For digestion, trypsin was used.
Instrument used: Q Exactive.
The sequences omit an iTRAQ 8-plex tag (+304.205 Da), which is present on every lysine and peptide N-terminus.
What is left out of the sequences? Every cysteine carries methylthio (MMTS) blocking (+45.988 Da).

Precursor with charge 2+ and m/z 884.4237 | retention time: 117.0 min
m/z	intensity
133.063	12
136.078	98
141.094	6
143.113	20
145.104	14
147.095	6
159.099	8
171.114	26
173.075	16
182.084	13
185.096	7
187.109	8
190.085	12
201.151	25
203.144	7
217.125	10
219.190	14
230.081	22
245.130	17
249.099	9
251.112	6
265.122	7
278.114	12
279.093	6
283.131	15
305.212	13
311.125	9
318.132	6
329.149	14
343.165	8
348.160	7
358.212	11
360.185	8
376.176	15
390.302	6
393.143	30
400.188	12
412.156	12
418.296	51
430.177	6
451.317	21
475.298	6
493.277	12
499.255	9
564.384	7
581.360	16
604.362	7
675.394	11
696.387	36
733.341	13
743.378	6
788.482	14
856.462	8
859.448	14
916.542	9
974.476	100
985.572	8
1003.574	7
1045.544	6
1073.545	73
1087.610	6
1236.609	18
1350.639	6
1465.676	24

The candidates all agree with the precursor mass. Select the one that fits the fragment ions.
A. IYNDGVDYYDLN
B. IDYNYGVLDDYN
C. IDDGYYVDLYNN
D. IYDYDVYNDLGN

D; IYDYDVYNDLGN.

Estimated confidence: confident, 98%
What each peak is:
133.063	y1
171.114	int(LG)
190.085	y2
278.114	int(YN)
305.212	whole tag
390.302	a1
393.143	int(YND)
418.296	b1
581.360	b2
696.387	b3
859.448	b4
974.476	b5
1045.544	a6
1073.545	b6
1236.609	b7
1465.676	b9